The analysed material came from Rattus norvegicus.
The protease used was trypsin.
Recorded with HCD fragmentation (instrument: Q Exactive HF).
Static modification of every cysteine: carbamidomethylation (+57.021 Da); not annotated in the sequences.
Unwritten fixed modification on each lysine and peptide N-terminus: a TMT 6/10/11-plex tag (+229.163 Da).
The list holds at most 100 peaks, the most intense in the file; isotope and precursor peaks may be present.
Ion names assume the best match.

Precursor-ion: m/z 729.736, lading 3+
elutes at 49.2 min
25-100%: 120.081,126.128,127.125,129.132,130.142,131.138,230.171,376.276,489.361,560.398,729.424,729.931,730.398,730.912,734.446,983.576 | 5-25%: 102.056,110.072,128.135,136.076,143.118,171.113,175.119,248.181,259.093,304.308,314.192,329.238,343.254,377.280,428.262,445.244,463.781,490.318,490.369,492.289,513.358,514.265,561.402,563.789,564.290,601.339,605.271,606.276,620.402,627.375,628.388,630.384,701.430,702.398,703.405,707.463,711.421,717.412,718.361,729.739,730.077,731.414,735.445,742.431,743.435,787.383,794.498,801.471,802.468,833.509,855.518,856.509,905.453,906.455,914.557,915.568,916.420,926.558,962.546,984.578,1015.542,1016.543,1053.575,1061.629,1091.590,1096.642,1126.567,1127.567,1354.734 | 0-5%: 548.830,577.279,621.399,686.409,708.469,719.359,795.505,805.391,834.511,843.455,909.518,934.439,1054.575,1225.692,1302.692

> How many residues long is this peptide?
It contains 15 residues.

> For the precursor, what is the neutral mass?
Using (m/z − 1.00728) × 3, the mass is 2186.186 Da.

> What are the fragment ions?
376.276,y1
627.375,y3
314.192,y3++
843.455,y5
1126.567,y8
563.789,y8++
343.254,b1
490.318,b2
702.398,b4
801.471,b5
914.557,b6
1061.629,b7
102.056,E immonium
110.072,H immonium
120.081,F immonium
230.171,tag ion
126.128,reporter
127.125,reporter
128.135,reporter
129.132,reporter
130.142,reporter
131.138,reporter
377.280,y1 M+1
564.290,y8++ M+1
703.405,b4 M+1
802.468,b5 M+1
915.568,b6 M+1
1127.567,y8 M+1

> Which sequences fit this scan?
LFPDVLFPADSEHNK
Confidence in the match: 99%

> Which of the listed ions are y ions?
y1, y3, y5 and y8.

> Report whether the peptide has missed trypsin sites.
It has none.

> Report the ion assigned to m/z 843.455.
The peak at m/z 843.455 belongs to y5, i.e. the last 5 residues (SEHNK), charge 1+.